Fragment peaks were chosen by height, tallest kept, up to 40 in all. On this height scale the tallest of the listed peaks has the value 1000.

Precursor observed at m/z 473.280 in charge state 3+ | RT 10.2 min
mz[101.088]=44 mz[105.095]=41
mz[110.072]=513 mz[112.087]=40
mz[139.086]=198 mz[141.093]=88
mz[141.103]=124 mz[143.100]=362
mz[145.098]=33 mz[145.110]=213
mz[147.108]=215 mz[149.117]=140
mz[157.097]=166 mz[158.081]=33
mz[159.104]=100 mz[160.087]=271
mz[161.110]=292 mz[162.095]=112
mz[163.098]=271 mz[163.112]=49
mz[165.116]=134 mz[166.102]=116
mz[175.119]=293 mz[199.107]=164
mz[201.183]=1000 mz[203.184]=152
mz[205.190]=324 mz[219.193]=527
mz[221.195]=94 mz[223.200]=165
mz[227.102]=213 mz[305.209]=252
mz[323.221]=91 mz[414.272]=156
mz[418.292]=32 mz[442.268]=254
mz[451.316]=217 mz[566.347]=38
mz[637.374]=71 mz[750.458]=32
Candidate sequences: {"[+304.2054]-HPELADK[+304.2054]": "secure, 99%"}
PTMs: an iTRAQ 8-plex tag on the N-terminus and an iTRAQ 8-plex tag on K7; Explained intensity: 20%; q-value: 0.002; Source protein: Ribosomal protein S10 (A0A3Q1EUW5); Protein positions: 32-38; Taxon: Acanthochromis polyacanthus; Neutral mass: 1416.818 Da
Assignments:
y1	451.316
y2	566.347
y3	637.374
y4	750.458
b1	442.268
a1	414.272
imm. H	110.072
intact tag	305.209

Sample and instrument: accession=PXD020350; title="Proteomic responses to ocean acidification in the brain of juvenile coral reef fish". The sample analysed here came from Acanthochromis polyacanthus. Recorded for this sample: material: whole brain; time: juvenile, 5 weeks old; extract: protein, tryptic peptides, SCX fractionated; mixed channels: control and elevated CO2 (short-term, long-term, inter-generational) for sensitive and tolerant parental phenotypes. The digesting enzyme was trypsin. The instrument was Q Exactive HF.